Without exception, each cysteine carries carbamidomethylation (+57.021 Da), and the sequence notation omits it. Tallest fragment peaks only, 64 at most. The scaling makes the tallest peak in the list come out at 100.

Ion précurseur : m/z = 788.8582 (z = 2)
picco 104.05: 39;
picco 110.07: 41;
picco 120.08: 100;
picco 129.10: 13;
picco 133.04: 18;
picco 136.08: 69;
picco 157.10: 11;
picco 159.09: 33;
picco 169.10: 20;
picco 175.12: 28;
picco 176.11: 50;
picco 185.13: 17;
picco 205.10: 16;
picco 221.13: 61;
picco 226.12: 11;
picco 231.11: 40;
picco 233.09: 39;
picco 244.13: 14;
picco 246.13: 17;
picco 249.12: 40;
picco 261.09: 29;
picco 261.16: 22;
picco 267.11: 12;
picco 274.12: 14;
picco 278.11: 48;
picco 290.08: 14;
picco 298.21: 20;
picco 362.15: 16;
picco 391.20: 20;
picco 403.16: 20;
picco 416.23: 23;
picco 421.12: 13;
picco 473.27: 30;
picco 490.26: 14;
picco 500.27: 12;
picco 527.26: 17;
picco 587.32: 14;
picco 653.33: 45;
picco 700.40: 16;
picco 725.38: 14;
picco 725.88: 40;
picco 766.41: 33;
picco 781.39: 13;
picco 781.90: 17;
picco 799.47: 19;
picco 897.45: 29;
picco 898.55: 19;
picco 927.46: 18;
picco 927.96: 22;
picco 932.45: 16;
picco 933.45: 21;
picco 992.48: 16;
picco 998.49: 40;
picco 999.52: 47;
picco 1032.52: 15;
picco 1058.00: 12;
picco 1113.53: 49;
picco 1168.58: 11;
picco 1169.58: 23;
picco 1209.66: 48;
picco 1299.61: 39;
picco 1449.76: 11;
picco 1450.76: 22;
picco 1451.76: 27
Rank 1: YNWDTMIYVTDR (99%)
Molecular formula: C71H101N17O22S
Theoretical neutral mass: 1575.7028 Da
Precursor mass error: -0.6 ppm
Taxon: Gallus gallus
Precursor neutral mass: 1575.702 Da
Order not fixed by the main ion series: Y1-N2, T10-D11
Peaks accounted for: 136.08 is imm(Y), 1113.53 is y9, 278.11 is b2, 653.33 is y5, 998.49 is y8, 1299.61 is y10, 104.05 is imm(M), 159.09 is imm(W), 766.41 is y6, 261.09 is b2-NH3, 897.45 is y7, 175.12 is y1, 391.20 is y3, 403.16 is WDT internal, 490.26 is y4

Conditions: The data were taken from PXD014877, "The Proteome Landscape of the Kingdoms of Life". Sample details: organism: Gallus gallus; fraction: high-pH fraction 7. Protease used: trypsin. MS/MS on Q Exactive, fragmentation by HCD.